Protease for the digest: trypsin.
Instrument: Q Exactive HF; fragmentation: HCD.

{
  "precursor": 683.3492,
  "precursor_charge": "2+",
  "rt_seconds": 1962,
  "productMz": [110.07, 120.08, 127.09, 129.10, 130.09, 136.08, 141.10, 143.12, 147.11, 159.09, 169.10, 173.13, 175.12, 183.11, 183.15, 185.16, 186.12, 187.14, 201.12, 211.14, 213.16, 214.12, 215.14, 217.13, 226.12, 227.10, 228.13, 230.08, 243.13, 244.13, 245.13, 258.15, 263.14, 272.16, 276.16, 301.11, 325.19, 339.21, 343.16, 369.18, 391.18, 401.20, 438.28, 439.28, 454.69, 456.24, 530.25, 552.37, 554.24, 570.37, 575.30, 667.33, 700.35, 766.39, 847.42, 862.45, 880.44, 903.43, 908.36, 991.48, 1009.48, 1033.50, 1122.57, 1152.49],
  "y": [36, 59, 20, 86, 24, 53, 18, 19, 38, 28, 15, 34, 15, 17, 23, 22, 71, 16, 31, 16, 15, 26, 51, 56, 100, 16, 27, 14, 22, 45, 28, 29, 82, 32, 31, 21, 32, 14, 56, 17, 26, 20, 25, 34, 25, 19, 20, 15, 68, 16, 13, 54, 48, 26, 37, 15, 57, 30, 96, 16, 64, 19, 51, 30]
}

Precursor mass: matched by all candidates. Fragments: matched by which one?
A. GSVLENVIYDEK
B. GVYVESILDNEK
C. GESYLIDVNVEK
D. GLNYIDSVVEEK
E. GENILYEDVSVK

Final answer: A, GSVLENVIYDEK.

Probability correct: 99%
Fragment annotation: 129.10 = y1-H2O; 130.09 = y1-NH3; 136.08 = Imm-Y; 147.11 = y1; 226.12 = b3-H2O; 244.13 = b3; 258.15 = y2-H2O; 276.16 = y2; 339.21 = b4-H2O; 343.16 = ENV internal; 391.18 = y3; 456.24 = VLEN internal; 554.24 = y4; 667.33 = y5; 766.39 = y6; 880.44 = y7; 991.48 = y8-H2O; 1009.48 = y8; 1122.57 = y9